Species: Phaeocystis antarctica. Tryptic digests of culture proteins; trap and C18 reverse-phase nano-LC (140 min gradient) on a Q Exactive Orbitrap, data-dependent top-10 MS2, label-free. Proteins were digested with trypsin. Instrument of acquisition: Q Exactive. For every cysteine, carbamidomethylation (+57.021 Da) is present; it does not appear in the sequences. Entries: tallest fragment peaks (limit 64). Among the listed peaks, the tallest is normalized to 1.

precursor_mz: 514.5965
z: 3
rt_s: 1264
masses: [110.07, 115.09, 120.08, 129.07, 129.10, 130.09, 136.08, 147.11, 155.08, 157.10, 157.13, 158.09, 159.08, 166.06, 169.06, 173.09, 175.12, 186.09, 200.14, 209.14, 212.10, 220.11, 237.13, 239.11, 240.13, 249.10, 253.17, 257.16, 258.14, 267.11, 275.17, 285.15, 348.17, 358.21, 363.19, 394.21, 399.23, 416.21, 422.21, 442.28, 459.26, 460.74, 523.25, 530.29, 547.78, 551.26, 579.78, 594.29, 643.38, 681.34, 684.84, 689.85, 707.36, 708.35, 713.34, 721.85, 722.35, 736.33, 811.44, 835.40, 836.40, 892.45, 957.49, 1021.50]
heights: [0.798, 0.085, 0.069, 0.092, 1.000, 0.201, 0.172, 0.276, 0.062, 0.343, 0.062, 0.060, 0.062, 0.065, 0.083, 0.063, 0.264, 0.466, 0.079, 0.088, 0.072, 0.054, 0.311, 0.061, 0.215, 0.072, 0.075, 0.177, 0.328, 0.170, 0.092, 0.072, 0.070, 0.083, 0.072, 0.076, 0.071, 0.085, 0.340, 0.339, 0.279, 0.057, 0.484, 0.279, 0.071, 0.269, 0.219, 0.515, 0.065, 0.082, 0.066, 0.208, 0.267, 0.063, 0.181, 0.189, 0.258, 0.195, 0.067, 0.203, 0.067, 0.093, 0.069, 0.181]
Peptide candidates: {"VGQVHEGQLATM[Oxidation]QK": "confident"}
Monoisotopic mass: 1540.7668 Da; Precursor mass error: +0.6 ppm; Bonds covered: 12 of 13; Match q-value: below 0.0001; Source protein: 50S ribosomal protein L35 (PANT1444_LOCUS186, A0A7S0H8E6); Protein positions: 106-119; Protein's organism: Phaeocystis antarctica; Residues the ladder does not order: G7-Q8
Peak assignments:
  147.11 y(1)
  275.17 y(2)
  422.21 y(3)
  523.25 y(4)
  594.29 y(5)
  892.45 y(8)
  1021.50 y(9)
  579.78 y(10)^2
  721.85 y(13)^2
  157.10 b(2)
  285.15 b(3)
  835.40 b(8)
  130.09 y(1)-17
  258.14 y(2)-17
  358.21 y(3)-64
  459.26 y(4)-64
  530.29 y(5)-64
  643.38 y(6)-64
  547.78 y(10)-64^2
  689.85 y(13)-64^2
  713.34 y(13)-17^2
  129.10 a(2)
  257.16 a(3)
  155.08 internal-AT-18
  158.09 internal-GQ-28
  173.09 internal-AT
  186.09 internal-GQ
  209.14 internal-VH-28
  237.13 internal-VH
  239.11 internal-HE-28
  249.10 internal-HE-18
  267.11 internal-HE
  110.07 immonium H
  722.35 y(13)^2 M+1